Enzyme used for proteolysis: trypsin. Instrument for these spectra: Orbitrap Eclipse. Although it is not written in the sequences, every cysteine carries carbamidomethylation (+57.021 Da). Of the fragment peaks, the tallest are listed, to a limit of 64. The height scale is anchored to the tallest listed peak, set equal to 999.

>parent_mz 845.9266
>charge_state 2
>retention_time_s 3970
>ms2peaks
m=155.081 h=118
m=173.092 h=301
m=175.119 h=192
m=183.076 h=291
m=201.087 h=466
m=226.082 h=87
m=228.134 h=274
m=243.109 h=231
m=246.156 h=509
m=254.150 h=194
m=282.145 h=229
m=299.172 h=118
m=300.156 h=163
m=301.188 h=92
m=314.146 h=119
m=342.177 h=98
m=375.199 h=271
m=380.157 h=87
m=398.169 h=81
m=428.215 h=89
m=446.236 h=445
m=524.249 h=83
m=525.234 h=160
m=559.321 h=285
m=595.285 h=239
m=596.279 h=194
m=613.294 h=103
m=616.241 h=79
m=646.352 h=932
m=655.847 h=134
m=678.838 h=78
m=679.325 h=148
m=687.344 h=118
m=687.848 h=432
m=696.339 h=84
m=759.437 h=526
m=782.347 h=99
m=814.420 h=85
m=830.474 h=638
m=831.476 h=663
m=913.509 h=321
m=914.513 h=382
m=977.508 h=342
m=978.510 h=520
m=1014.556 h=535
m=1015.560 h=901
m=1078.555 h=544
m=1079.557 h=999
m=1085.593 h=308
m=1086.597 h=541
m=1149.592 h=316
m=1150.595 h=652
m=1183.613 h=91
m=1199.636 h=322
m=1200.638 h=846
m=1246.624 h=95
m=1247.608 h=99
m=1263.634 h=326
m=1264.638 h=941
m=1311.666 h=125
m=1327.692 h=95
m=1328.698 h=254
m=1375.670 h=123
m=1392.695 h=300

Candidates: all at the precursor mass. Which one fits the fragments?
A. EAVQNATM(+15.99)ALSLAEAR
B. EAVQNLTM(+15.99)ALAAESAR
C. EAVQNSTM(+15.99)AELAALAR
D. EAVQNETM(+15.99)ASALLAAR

Answer A: EAVQNATM(+15.99)ALSLAEAR.

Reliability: 0.99
Fragment matches:
m/z 646.352: y6+
m/z 831.476: y8+ isotope
m/z 830.474: y8+
m/z 1078.555: y10+
m/z 1014.556: y10-CH4SO+
m/z 759.437: y7+
m/z 246.156: y2+
m/z 201.087: b2+
m/z 446.236: y4+
m/z 977.508: y9+
m/z 1263.634: y12+
m/z 1199.636: y12-CH4SO+
m/z 913.509: y9-CH4SO+
m/z 1149.592: y11+
m/z 1085.593: y11-CH4SO+
m/z 173.092: a2+
m/z 183.076: b2-H2O+
m/z 559.321: y5+
m/z 228.134: internal VQ
m/z 375.199: y3+
m/z 595.285: b6-H2O+
m/z 243.109: internal QN
m/z 282.145: b3-H2O+
m/z 175.119: y1+
m/z 300.156: b3+
m/z 525.234: b5-NH3+
m/z 314.146: internal QNA
m/z 687.344: y13-H2O++
m/z 299.172: internal AVQ
m/z 613.294: b6+
m/z 342.177: internal VQN
m/z 1327.692: y13-CH4SO+
m/z 428.215: b4+
m/z 524.249: b5-H2O+